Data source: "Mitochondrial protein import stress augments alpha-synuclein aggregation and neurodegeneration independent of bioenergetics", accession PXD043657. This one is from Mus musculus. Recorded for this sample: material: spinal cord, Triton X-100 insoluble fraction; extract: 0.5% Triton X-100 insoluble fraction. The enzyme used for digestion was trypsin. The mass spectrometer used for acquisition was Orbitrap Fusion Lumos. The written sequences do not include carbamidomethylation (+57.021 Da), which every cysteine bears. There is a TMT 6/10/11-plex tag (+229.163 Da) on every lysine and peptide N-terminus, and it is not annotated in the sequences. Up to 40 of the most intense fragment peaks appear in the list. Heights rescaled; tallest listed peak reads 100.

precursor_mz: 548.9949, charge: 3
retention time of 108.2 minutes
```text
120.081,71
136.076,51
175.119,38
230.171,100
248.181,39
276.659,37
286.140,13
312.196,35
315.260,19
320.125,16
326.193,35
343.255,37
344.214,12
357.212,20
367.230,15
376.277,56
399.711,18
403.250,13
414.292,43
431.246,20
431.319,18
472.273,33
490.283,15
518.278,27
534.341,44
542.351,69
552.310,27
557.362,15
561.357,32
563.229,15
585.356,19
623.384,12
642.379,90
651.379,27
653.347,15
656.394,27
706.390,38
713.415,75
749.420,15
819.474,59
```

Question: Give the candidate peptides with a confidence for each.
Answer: IAQNGILGDFIVR
Confidence: 99%

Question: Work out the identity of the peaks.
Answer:
175.119,y1
534.341,y4
706.390,y6
819.474,y7
552.310,y10 2+
343.255,b1
414.292,b2
542.351,b3
656.394,b4
713.415,b5
315.260,a1
286.140,internal LGD
320.125,internal GDF
120.081,imm. F
230.171,whole tag

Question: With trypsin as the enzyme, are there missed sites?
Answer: There are none.

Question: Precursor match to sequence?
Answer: By calculation the m/z is 548.9927, which means an error of +4.1 ppm.